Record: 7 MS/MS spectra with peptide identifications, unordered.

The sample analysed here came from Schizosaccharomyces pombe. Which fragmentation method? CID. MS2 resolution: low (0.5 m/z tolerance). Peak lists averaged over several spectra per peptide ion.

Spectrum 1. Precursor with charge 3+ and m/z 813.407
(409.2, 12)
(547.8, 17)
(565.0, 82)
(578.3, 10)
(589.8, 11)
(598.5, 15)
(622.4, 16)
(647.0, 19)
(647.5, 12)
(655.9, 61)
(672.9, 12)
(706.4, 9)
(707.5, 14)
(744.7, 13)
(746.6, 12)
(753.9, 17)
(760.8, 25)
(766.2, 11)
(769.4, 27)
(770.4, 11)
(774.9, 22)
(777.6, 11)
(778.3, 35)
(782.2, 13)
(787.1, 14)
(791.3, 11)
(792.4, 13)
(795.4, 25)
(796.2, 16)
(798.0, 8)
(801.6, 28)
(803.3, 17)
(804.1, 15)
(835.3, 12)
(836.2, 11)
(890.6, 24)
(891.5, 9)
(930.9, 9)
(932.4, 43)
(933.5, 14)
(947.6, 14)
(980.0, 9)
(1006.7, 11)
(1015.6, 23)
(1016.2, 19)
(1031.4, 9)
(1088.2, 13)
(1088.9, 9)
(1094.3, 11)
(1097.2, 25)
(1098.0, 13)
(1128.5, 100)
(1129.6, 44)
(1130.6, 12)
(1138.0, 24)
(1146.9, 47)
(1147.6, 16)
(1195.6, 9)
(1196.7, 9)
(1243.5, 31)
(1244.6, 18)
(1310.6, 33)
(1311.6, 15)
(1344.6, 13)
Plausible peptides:
1. LDHIVQLAGFTDPVYC[+57.0215]EAYVK [0.99]
Molecular formula: C112H168N26O33S
Fragment assignments: 1128.5 [y(9)], 565.0 [y(9)²⁺], 655.9 [b(12)²⁺], 1146.9 [b(20)²⁺], 1129.6 [y(9)+i], 932.4 [y(7)], 1310.6 [b(12)], 1243.5 [y(10)], 769.4 [y(6)], 890.6 [b(8)], 1015.6 [b(18)²⁺], 774.9 [y(13)²⁺], 647.0 [b(12)-H2O²⁺], 1244.6 [y(10)+i], 753.9 [b(14)²⁺], 547.8 [b(10)²⁺], 622.4 [y(10)²⁺], 598.5 [b(11)²⁺], 1311.6 [b(12)+i], 933.5 [y(7)+i], 947.6 [b(9)], 1344.6 [y(11)], 672.9 [y(11)²⁺], 746.6 [y(12)²⁺], 409.2 [y(3)], 770.4 [y(6)+i], 578.3 [b(5)], 980.0 [b(17)²⁺], 891.5 [b(8)+i], 706.4 [b(6)], 930.9 [y(16)²⁺], 1195.6 [b(11)], 1031.4 [y(8)]

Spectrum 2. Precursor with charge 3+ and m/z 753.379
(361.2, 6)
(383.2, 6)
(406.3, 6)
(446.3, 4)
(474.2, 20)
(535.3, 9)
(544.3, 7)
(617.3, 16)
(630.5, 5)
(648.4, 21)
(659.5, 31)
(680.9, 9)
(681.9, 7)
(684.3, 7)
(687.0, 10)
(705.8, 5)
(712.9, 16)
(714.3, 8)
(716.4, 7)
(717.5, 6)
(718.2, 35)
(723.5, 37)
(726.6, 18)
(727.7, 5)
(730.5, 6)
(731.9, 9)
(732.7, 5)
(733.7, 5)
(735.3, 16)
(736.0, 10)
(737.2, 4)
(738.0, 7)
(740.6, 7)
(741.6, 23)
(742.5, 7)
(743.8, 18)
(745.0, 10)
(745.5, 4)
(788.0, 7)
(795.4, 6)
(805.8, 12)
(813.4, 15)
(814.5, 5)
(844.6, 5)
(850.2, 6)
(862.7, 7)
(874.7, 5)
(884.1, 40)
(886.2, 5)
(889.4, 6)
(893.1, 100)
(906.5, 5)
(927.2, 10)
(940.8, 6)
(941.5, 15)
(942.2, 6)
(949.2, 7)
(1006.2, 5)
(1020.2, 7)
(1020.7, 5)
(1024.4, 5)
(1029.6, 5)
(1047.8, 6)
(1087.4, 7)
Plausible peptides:
1. SLC[+57.0215]IPLEQPSGEDAIIEGTTK [0.99]
Molecular formula: C96H160N24O36S
Fragment assignments: 893.1 [y(17)²⁺], 884.1 [y(17)-H2O²⁺], 723.5 [y(14)²⁺], 659.5 [y(13)²⁺], 648.4 [y(6)], 474.2 [b(4)], 941.5 [b(8)], 813.4 [b(7)], 805.8 [b(15)²⁺], 927.2 [b(17)²⁺], 535.3 [y(5)], 714.3 [b(13)²⁺ or y(14)-H2O²⁺], 788.0 [y(15)²⁺], 684.3 [b(6)], 406.3 [y(4)], 361.2 [b(3)], 795.4 [b(7)-H2O], 1029.6 [y(19)²⁺], 844.6 [y(16)²⁺]

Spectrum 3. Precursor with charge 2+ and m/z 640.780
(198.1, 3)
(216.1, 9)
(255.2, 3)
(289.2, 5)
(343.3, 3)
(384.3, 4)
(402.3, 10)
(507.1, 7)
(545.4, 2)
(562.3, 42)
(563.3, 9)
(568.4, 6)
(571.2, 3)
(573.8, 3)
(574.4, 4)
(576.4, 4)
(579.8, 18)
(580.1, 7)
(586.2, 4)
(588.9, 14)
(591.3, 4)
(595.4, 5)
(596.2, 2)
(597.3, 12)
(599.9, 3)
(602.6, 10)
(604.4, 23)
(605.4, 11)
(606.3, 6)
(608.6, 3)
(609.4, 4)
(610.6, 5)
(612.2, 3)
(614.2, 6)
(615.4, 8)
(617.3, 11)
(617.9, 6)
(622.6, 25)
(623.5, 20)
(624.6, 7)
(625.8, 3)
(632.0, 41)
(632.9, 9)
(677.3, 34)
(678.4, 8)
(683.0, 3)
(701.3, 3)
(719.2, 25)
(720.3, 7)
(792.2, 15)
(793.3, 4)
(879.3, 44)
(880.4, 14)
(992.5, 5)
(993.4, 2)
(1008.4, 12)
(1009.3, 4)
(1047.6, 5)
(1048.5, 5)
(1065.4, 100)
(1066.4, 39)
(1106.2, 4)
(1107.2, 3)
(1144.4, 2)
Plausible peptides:
1. SKGESDDC[+57.0215]INR [0.99]
Molecular formula: C48H81N17O22S
Fragment assignments: 1065.4 [y(9)], 879.3 [y(7) or b(8)], 562.3 [y(4)], 632.0 [precursor-H2O²⁺], 1066.4 [y(9)+i], 677.3 [y(5)], 719.2 [b(7)], 604.4 [b(6)], 792.2 [y(6)], 1008.4 [y(8)], 597.3 [y(10)²⁺], 605.4 [b(6)+i], 402.3 [y(3) or b(4)], 216.1 [b(2)], 563.3 [y(4)+i], 678.4 [y(5)+i], 720.3 [b(7)+i], 992.5 [b(9)], 289.2 [y(2)], 586.2 [b(6)-H2O], 793.3 [y(6)+i], 1009.3 [y(8)+i], 701.3 [b(7)-H2O], 255.2 [b(3)-H2O], 198.1 [b(2)-H2O], 993.4 [b(9)+i]

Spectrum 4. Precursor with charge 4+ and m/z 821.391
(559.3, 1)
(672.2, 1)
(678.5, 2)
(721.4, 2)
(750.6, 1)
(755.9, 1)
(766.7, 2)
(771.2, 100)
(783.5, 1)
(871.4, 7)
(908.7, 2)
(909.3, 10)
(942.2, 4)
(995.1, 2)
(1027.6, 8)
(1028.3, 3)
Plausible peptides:
1. SDPC[+57.0215]VLC[+57.0215]TTSESGEHIVAGAGELHLEIC[+57.0215]LK [0.90]
Molecular formula: C137H224N38O49S3
Fragment assignments: 1027.6 [b(20)-H2O²⁺ or y(28)³⁺], 942.2 [y(26)³⁺]

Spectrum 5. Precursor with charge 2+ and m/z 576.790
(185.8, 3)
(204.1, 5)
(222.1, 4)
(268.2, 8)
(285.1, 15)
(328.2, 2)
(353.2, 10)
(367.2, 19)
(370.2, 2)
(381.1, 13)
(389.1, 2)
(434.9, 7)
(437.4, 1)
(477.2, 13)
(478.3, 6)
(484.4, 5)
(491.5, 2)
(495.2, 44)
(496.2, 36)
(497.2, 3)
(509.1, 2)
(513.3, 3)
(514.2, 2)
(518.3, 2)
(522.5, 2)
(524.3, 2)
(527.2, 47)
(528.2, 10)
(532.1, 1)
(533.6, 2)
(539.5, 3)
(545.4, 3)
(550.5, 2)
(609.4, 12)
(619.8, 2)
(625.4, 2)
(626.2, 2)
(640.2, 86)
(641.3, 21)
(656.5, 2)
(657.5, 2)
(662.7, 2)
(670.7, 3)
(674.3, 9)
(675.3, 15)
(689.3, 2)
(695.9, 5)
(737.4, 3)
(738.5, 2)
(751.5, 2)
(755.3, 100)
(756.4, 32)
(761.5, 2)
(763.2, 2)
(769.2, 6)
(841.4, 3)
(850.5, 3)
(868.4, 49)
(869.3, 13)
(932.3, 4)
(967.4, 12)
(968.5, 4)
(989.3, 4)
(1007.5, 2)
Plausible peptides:
1. QGVIDLC[+57.0215]YGK [0.99]
Molecular formula: C50H81N13O16S
Fragment assignments: 755.3 [y(6)], 640.2 [y(5)], 868.4 [y(7)], 527.2 [y(4)], 495.2 [b(5)-H2O], 756.4 [y(6)+i], 641.3 [y(5)+i], 367.2 [y(3)], 285.1 [b(3)], 869.3 [y(7)+i], 381.1 [b(4)-NH3], 609.4 [b(6)-NH3], 967.4 [y(8)], 528.2 [y(4)+i], 268.2 [b(3)-NH3], 204.1 [y(2)], 484.4 [y(8)²⁺], 932.3 [b(8)-NH3], 968.5 [y(8)+i], 513.3 [b(5)], 509.1 [y(4)-H2O], 626.2 [b(6)]

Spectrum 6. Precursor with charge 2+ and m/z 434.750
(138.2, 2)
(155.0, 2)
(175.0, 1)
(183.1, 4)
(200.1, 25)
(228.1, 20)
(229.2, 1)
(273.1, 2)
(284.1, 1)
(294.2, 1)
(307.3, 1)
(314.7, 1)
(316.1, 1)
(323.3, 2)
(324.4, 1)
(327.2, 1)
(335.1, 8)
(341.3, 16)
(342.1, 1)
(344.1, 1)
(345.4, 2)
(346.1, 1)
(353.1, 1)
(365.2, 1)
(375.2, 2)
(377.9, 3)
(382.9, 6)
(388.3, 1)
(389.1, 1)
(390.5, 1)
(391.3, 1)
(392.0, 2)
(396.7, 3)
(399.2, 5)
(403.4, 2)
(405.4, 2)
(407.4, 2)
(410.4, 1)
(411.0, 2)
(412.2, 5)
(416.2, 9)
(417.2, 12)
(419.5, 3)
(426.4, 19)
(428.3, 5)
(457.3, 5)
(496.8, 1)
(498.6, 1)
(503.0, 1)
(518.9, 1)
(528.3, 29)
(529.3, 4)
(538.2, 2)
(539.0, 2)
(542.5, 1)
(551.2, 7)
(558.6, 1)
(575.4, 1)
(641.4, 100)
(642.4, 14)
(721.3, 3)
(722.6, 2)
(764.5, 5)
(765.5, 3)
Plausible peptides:
1. NLLAYFK [0.99]
Molecular formula: C43H65N9O10
Fragment assignments: 641.4 [y(5)], 528.3 [y(4)], 200.1 [a(2)], 228.1 [b(2)], 341.3 [b(3)], 642.4 [y(5)+i], 412.2 [b(4)], 457.3 [y(3)], 529.3 [y(4)+i], 377.9 [y(6)²⁺]

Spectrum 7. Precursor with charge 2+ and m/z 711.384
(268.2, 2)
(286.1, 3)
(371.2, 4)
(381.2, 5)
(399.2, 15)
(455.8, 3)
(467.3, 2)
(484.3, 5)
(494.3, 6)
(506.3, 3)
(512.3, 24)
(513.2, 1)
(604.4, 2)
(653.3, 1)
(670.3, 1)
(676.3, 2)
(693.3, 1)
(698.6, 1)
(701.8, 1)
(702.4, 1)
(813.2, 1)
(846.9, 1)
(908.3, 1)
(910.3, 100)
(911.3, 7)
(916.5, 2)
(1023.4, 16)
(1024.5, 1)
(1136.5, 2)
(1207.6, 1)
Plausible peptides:
1. ITAIIPC[+57.0215]FPYAR [0.99]
Molecular formula: C67H104N16O16S
Fragment assignments: 910.3 [y(7)], 512.3 [b(5)], 1023.4 [y(8)], 399.2 [b(4)], 911.3 [y(7)+i], 494.3 [b(5)-H2O], 484.3 [a(5)], 381.2 [b(4)-H2O], 371.2 [a(4)], 455.8 [y(7)²⁺], 506.3 [y(4)], 286.1 [b(3)], 268.2 [b(3)-H2O], 604.4 [y(10)²⁺], 513.2 [b(5)+i], 1024.5 [y(8)+i], 653.3 [y(5)]